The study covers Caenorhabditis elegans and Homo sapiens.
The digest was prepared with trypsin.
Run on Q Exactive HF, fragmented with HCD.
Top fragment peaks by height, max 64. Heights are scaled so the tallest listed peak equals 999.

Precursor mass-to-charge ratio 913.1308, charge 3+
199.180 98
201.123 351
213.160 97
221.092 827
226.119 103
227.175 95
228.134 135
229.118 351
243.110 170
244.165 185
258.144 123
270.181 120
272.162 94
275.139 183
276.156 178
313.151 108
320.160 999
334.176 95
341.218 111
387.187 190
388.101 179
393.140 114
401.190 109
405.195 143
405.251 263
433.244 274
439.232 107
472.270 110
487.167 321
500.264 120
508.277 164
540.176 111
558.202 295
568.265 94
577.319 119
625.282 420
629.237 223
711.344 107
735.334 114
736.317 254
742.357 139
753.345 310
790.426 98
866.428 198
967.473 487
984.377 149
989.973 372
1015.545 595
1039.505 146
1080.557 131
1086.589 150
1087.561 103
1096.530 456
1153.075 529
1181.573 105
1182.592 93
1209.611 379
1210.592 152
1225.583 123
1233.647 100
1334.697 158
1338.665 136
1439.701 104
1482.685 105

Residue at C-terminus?
Lysine, K.

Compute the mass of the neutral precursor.
In daltons, 2736.371, from (m/z − 1.00728) × 3.

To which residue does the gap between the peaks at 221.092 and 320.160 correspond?
The gap is 99.068, which matches valine (V), residue mass 99.068.

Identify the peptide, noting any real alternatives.
1) YGVIINVPREDGNETITIQGYEEK | secure

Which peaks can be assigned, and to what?
II-CO internal: 199.180
VI internal: 213.160
b2: 221.092
II internal: 227.175
IN internal: 228.134
y2-H2O: 258.144
GVI internal: 270.181
y2: 276.156
b3: 320.160
IIN internal: 341.218
y3-H2O: 387.187
y3: 405.195
a4: 405.251
b4: 433.244
y4: 568.265
y5: 625.282
y6-H2O: 735.334
y6-NH3: 736.317
y6: 753.345
y7: 866.428
y8: 967.473
y17^2: 989.973
y18^2: 1039.505
y9: 1080.557
y19^2: 1096.530
y20^2: 1153.075
y21^2: 1209.611

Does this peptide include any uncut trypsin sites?
1 (after R9).